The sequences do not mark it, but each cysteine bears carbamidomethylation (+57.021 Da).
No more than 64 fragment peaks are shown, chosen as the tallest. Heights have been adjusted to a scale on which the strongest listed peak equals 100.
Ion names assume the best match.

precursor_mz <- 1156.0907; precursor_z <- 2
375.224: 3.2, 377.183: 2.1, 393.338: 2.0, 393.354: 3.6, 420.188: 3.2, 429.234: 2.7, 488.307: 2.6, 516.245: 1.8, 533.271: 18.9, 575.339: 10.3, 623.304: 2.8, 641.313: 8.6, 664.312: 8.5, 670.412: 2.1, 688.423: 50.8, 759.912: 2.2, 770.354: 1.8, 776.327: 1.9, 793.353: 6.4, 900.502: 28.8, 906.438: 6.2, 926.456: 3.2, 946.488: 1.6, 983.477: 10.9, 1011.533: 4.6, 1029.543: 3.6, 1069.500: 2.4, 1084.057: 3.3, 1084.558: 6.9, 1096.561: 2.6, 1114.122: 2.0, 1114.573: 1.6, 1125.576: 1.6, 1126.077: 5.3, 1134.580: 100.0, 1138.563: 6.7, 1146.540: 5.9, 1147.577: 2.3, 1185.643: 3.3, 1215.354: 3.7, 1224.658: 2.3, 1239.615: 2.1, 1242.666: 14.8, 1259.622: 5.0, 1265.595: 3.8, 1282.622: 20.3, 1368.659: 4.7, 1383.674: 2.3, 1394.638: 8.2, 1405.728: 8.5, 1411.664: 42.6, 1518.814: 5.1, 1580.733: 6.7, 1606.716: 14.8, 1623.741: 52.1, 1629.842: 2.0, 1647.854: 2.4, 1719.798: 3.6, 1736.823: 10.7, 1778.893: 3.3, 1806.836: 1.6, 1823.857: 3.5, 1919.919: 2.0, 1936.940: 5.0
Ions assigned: 375.22 (y3 +DIK) | 488.31 (y4 +L) | 575.34 (y5 +S) | 688.42 (y6 +L) | 900.50 (y8 +PD) | 1029.54 (y9 +E) | 1185.64 (y10 +R) | 1242.67 (y11 +G) | 1405.73 (y12 +Y) | 1518.81 (y13 +L) | 759.91 (y13++) | 1647.85 (y14 +E) | 1778.89 (y15 +M) | 946.49 (y16++ +L) | 1084.06 (y18++ +FQ) | 420.19 (b3 +[Carbamyl]-TFQ) | 533.27 (b4 +L) | 664.31 (b5 +M) | 793.35 (b6 +E) | 906.44 (b7 +L) | 1069.50 (b8 +Y) | 1282.62 (b10 +GR) | 1411.66 (b11 +E) | 1623.74 (b13 +PD) | 1736.82 (b14 +L) | 1823.86 (b15 +S) | 1936.94 (b16 +L) | 670.41 (y6-H2O) | 1011.53 (y9-H2O) | 1224.66 (y11-H2O) | 1629.84 (y14-H2O) | 516.25 (b4-NH3) | 776.33 (b6-NH3) | 1265.60 (b10-NH3) | 1394.64 (b11-NH3) | 1606.72 (b13-NH3) | 1719.80 (b14-NH3) | 1806.84 (b15-NH3) | 1919.92 (b16-NH3) | 1383.67 (a11) | 1147.58 (p-NH3++) | 429.23 (internal DLSL) | 641.31 (internal PDLSLD) | 1084.56 (y18++ isotope)
Candidate: [Carbamyl]-TFQLMELYGREPDLSLDIK
P(correct): 85%
Modified residues: carbamylation on the N-terminus
Elemental formula: C103H163N25O33S
Matched intensity: 69%
Bonds covered: 14 of 18
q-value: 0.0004
Protein: Major urinary protein 3 (Mup3, P04939)
Position in protein: 135-153
Organism: Mus musculus
Observed mass: 2310.167 Da
Order not shown by the fragments: F2-Q3, P12-D13, D17-K19

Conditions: The sample was obtained from Mus musculus. The peptides come from proteins digested with trypsin. Which instrument and fragmentation? LTQ Orbitrap and CID.